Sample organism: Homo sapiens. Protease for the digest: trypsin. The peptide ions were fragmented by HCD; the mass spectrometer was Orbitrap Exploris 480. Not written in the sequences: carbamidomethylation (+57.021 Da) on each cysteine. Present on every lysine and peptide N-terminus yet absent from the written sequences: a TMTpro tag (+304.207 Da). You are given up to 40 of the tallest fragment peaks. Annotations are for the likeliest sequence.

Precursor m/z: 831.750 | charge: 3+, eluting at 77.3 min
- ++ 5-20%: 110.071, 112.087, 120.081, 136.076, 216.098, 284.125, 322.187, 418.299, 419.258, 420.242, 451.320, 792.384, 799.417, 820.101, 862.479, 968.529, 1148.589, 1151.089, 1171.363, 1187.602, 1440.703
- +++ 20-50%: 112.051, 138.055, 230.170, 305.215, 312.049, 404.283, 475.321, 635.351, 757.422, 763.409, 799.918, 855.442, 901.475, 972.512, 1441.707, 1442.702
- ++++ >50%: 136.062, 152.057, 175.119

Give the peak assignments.
175.12: y1 +R, 757.42: y7, 901.48: y9 +GS, 972.51: y10 +A, 1187.60: y12 +NT, 404.28: b1 +V, 475.32: b2 +A, 635.35: b3 +C, 763.41: b4 +Q, 862.48: b5 +V, 216.10: AGS internal, 284.13: PGE internal, 112.09: Imm-R-NH3, 305.22: tag ion

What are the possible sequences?
VACQVNDNTNTAGSPGEVLSR
ID confidence: high

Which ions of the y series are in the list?
y1, y7, y9, y10 and y12.

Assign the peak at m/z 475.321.
The signal at m/z 475.321 corresponds to b2, namely the first 2 residues (VA), charge 1+.